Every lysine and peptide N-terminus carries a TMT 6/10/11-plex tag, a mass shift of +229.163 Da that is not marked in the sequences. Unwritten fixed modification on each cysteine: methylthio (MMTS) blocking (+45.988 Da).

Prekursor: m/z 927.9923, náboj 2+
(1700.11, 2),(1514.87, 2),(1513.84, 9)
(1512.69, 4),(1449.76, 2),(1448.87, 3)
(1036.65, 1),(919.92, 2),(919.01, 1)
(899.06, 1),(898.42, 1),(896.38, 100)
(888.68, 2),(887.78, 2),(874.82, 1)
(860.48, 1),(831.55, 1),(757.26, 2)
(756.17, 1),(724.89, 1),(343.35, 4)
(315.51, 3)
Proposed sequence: LPSQYNFAM(ox)NVLGR - uncertain, 60%
Precursor neutral mass: 1853.970 Da
Peaks accounted for: 1512.69: y13, 343.35: b1, 315.51: a1, 757.26: y13++

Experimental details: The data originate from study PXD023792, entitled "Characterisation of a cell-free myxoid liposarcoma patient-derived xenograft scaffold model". The analysed material came from Homo sapiens. Experimental condition: material: decellularised tumour scaffold; clinical group: myxoid liposarcoma. Digest: trypsin. Acquisition: CID on Orbitrap Fusion. Fragment tolerance: 0.5 m/z.